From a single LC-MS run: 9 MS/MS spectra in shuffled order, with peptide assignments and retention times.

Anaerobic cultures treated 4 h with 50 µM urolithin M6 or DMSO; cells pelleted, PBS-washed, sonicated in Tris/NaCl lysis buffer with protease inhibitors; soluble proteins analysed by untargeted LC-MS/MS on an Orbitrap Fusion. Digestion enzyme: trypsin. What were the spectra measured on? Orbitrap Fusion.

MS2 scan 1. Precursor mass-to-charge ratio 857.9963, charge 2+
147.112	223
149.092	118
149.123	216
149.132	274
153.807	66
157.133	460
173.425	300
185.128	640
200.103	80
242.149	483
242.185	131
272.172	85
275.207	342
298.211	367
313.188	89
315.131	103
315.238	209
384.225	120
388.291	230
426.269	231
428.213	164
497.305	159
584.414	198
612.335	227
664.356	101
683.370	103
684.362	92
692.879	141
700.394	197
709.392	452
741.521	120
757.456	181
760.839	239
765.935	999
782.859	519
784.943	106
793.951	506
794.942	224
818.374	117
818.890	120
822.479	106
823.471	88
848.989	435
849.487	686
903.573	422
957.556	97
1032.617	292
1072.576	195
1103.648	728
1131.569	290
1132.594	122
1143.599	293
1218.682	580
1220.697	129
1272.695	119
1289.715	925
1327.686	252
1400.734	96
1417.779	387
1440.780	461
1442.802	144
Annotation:
147.112,y1
157.133,a2
185.128,b2
200.103,int(QA)
242.149,int(LQ)
242.185,int(LK)
275.207,y2
298.211,b3
313.188,int(LQA)
315.131,int(QAD)
388.291,y3
426.269,b4
428.213,int(LQAD)
497.305,b5
584.414,y5
612.335,b6
664.356,b12²⁺
683.370,b7
700.394,y12-H2O²⁺
709.392,y12²⁺
765.935,y13²⁺
784.943,b14²⁺
822.479,y14²⁺
848.989,parent-H2O²⁺
849.487,parent-NH3²⁺
903.573,y7
1032.617,y8
1103.648,y9
1131.569,b10
1218.682,y10
1272.695,y11-NH3
1289.715,y11
1327.686,b12
1400.734,y12-NH3
1417.779,y12
1440.780,b13
Proposed peptide: ALLQADAEYRPVLKK
Confidence: near certain
Also possible: none
Recorded at 71.2 min

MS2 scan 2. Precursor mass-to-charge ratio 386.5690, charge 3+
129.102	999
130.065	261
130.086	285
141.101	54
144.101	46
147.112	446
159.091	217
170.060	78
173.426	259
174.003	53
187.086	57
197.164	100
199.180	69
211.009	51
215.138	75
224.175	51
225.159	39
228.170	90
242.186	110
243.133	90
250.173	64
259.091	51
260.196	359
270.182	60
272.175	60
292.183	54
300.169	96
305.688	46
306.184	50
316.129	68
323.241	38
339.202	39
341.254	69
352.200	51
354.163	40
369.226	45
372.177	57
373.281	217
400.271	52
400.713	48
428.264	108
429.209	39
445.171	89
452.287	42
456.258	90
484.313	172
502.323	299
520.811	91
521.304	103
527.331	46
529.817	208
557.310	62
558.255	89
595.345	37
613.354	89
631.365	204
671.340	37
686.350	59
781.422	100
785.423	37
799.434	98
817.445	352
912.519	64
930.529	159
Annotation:
129.102,y1-H2O
130.086,y1-NH3
147.112,y1
159.091,imm W
215.138,int(EL-CO)
228.170,b2
242.186,y2-H2O
243.133,int(EL)
259.091,int(EE)
260.196,y2
272.175,int(IW-CO)
300.169,int(IW)
316.129,int(WE)
323.241,b3-H2O
341.254,b3
354.163,int(EEL-H2O)
372.177,int(EEL)
373.281,y3
400.713,y6-NH3²⁺
428.264,int(KIW)
429.209,int(IWE)
445.171,int(WEE)
484.313,y4-H2O
502.323,y4
520.811,y8-H2O²⁺
521.304,y8-NH3²⁺
527.331,b4
529.817,y8²⁺
557.310,int(KIWE)
558.255,int(IWEE)
613.354,y5-H2O
631.365,y5
785.423,b6
799.434,y6-H2O
817.445,y6
912.519,y7-H2O
930.529,y7
Proposed peptide: VKIWEELLK
Confidence: near certain
Also possible: none
Recorded at 103.9 min

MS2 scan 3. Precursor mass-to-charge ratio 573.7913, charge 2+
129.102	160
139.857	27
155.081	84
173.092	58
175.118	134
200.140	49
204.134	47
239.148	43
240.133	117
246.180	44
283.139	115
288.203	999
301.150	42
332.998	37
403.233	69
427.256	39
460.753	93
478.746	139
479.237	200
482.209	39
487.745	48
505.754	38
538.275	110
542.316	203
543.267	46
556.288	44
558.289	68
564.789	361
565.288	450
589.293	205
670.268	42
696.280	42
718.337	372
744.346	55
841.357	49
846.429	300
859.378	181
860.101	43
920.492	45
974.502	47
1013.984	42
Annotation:
155.081,b2-H2O
173.092,b2
175.118,y1
283.139,b3-H2O
288.203,y2
301.150,b3
403.233,y3
478.746,y8-H2O²⁺
479.237,y8-NH3²⁺
487.745,y8²⁺
538.275,y9²⁺
558.289,b5
564.789,parent-H2O²⁺
565.288,parent-H2O²⁺ 13C
589.293,y5
718.337,y6
744.346,b7
841.357,b8-H2O
846.429,y7
859.378,b8
974.502,y8
Proposed peptide: ATQKEADDLR
Confidence: near certain
Also possible: none
Recorded at 26.1 min

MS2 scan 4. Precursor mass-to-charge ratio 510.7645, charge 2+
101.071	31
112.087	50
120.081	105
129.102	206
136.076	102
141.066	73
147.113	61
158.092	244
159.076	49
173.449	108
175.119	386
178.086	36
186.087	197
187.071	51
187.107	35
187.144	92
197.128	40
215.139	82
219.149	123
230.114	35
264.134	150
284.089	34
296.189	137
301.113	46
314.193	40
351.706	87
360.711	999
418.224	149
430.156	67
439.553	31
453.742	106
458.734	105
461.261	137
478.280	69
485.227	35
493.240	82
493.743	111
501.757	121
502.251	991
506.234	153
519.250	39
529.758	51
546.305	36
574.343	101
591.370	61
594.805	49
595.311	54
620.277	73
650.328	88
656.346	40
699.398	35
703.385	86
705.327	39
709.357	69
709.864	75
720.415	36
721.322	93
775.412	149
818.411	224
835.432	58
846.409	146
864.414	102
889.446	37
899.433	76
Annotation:
112.087,imm R-NH3
120.081,imm F
158.092,a2
159.076,int(AD-CO)
175.119,y1
186.087,b2
187.071,int(AD)
284.089,b3-NH3
296.189,y4²⁺
301.113,b3
314.193,y2-NH3
351.706,y5-H2O²⁺
360.711,y5²⁺
418.224,y6²⁺
430.156,b4
453.742,y7²⁺
461.261,y3-NH3
501.757,parent-H2O²⁺
502.251,parent-NH3²⁺
546.305,int(ELFR)
574.343,y4-NH3
591.370,y4
703.385,y5-NH3
720.415,y5
818.411,y6-NH3
846.409,b7
889.446,y7-NH3
Proposed peptide: NADELFRR
Confidence: near certain
Also possible: none
Recorded at 54.4 min

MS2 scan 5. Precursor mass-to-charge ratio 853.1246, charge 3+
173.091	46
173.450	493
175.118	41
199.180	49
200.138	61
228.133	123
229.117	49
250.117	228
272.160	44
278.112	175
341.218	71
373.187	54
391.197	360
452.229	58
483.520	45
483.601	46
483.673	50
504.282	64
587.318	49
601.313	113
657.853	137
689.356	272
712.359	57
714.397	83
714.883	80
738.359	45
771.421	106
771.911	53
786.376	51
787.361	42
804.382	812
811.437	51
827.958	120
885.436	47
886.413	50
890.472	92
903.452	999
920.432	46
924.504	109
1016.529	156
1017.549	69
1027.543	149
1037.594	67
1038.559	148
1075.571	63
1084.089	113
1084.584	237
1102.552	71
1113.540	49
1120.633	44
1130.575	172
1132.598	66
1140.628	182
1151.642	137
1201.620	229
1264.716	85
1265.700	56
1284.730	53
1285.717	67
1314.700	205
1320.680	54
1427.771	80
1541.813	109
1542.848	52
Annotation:
175.118,y1
200.138,int(LN-CO)
228.133,int(LN)
250.117,a2
278.112,b2
341.218,int(ILN)
373.187,b3-H2O
391.197,b3
452.229,y8²⁺
504.282,b4
587.318,b5-H2O
601.313,b10²⁺
657.853,b11²⁺
689.356,y6
714.397,b12²⁺
771.421,b13²⁺
786.376,y7-H2O
787.361,y7-NH3
804.382,y7
827.958,b14²⁺
885.436,y8-H2O
890.472,b7
903.452,y8
1016.529,y9
1027.543,y18²⁺
1075.571,y19-NH3²⁺
1084.089,y19²⁺
1084.584,y19²⁺ 13C
1102.552,b9
1113.540,y10-NH3
1130.575,y10
1140.628,y20²⁺
1201.620,b10
1314.700,b11
1427.771,b12
1541.813,b13
Proposed peptide: NYLITERPDVILNIVDGTNLER
Confidence: near certain
Also possible: none
Recorded at 126.9 min

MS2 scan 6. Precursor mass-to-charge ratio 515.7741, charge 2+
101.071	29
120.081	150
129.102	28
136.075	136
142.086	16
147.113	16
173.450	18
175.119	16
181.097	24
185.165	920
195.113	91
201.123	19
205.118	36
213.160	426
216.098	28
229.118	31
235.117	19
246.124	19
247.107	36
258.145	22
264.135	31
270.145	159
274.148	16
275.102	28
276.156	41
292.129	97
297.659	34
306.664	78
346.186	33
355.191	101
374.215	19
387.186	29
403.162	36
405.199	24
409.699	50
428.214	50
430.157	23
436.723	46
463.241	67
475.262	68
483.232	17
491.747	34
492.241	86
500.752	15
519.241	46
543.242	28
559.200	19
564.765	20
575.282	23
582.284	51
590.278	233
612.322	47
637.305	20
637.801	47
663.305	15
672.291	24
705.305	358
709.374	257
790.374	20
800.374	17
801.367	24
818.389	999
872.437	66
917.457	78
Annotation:
129.102,y1-H2O
147.113,y1
185.165,a2
201.123,int(ID-CO)
213.160,b2
229.118,int(ID)
258.145,y2-H2O
276.156,y2
387.186,y3-H2O
405.199,y3
409.699,y7²⁺
430.157,int(DANE)
519.241,y4
590.278,y5
705.305,y6
800.374,y7-H2O
801.367,y7-NH3
818.389,y7
917.457,y8
Proposed peptide: LVIDANEEK
Confidence: near certain
Also possible: none
Recorded at 56.0 min

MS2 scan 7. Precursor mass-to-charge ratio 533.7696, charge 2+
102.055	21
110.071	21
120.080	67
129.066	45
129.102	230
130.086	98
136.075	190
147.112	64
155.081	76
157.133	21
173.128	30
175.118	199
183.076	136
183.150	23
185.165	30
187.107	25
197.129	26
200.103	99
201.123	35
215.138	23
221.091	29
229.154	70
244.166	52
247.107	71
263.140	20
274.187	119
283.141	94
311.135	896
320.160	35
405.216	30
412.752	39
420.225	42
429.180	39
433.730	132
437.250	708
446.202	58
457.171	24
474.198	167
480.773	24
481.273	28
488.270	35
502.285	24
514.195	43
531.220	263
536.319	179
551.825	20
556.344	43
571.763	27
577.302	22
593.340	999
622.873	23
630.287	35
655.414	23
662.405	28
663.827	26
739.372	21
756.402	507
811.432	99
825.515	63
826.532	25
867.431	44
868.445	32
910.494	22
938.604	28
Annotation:
136.075,imm Y
155.081,a2
175.118,y1
183.076,b2
200.103,int(AQ)
221.091,int(YG)
263.140,int(VY)
274.187,y2
283.141,a3
311.135,b3
320.160,int(YGV)
420.225,y3-NH3
437.250,y3
446.202,a4
457.171,b4-NH3
474.198,b4
514.195,b5-NH3
531.220,b5
536.319,y4
593.340,y5
630.287,b6
739.372,y6-NH3
756.402,y6
867.431,y7-NH3
Proposed peptide: (-17.03)-QAQYGVYVR
Confidence: near certain
Also possible: none
Recorded at 89.9 min

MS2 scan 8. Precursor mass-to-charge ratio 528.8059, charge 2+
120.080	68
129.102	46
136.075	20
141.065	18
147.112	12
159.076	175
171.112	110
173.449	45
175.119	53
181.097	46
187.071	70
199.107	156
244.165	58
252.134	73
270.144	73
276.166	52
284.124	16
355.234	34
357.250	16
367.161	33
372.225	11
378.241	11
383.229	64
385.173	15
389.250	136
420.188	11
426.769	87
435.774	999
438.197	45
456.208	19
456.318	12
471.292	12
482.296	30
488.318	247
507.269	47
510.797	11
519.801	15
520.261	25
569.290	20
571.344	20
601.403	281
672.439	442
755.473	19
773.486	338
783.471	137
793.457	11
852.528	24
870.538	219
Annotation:
159.076,a2
171.112,int(PT-CO)
175.119,y1
181.097,int(PT-H2O)
187.071,b2
199.107,int(PT)
252.134,int(APT-H2O)
270.144,int(APT)
276.166,y2
284.124,b3
367.161,b4-H2O
372.225,y3-NH3
378.241,y7-H2O²⁺
383.229,int(PTAL)
385.173,b4
389.250,y3
426.769,y8-H2O²⁺
435.774,y8²⁺
438.197,b5-H2O
456.208,b5
471.292,y9²⁺
482.296,int(PTALV)
488.318,y4
519.801,parent-H2O²⁺
569.290,b6
601.403,y5
672.439,y6
755.473,y7-H2O
773.486,y7
852.528,y8-H2O
870.538,y8
Proposed peptide: DAPTALVLTR
Confidence: near certain
Also possible: none
Recorded at 86.2 min

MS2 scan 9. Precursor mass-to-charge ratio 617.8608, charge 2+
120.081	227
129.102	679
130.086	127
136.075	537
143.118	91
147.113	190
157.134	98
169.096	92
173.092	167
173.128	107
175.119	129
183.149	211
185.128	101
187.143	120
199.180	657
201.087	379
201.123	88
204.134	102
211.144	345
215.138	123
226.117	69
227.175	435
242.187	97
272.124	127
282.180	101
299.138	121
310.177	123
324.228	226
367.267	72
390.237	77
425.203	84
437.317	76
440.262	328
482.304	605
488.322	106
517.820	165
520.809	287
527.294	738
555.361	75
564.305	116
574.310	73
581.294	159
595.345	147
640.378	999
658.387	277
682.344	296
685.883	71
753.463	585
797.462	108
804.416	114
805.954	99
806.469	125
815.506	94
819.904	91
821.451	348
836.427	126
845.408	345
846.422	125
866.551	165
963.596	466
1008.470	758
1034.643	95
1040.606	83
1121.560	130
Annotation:
173.092,a2
175.119,y1
201.087,b2
272.124,b3
282.180,int(APL)
324.228,int(PLI)
440.262,y4
482.304,y9²⁺
517.820,y10²⁺
527.294,y5
595.345,b6
640.378,y6
753.463,y7
866.551,y8
963.596,y9
1034.643,y10
Proposed peptide: AEAPLILSPAPR
Confidence: near certain
Also possible: none
Recorded at 88.3 min